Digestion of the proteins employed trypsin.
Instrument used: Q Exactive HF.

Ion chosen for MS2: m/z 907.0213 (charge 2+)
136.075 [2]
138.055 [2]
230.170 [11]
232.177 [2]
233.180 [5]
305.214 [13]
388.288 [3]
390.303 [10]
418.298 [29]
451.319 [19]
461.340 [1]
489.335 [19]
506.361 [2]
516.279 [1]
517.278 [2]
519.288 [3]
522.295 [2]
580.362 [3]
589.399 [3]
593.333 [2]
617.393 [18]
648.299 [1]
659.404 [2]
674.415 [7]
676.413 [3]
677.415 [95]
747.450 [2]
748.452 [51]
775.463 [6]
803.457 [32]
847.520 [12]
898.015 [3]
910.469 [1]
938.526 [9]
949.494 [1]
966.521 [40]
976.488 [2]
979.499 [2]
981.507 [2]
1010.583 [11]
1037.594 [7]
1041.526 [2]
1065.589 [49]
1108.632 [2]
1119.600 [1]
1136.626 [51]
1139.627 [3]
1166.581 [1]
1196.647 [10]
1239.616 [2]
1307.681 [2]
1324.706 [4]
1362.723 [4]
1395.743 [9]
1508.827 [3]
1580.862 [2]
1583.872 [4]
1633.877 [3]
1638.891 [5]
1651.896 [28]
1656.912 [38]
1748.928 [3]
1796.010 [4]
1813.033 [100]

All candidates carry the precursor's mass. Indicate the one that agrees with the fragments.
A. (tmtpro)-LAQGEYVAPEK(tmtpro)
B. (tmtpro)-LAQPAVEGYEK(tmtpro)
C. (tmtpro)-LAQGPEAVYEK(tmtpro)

A: (tmtpro)-LAQGEYVAPEK(tmtpro). The matched b and y ions number 19 for A, 9 for B and 11 for C.

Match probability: 0.99
Labelled peaks:
136.075,imm Y
305.214,intact tag
390.303,a1
418.298,b1
451.319,y1
461.340,a2
489.335,b2
580.362,y2
589.399,a3
617.393,b3
659.404,y3-H2O
674.415,b4
677.415,y3
748.452,y4
775.463,a5
803.457,b5
847.520,y5
898.015,prec-H2O 2+
938.526,a6
949.494,b6-NH3
966.521,b6
1010.583,y6
1037.594,a7
1065.589,b7
1108.632,a8
1119.600,b8-NH3
1136.626,b8
1139.627,y7
1196.647,y8
1307.681,y9-NH3
1324.706,y9
1362.723,b10
1395.743,y10
1813.033,prec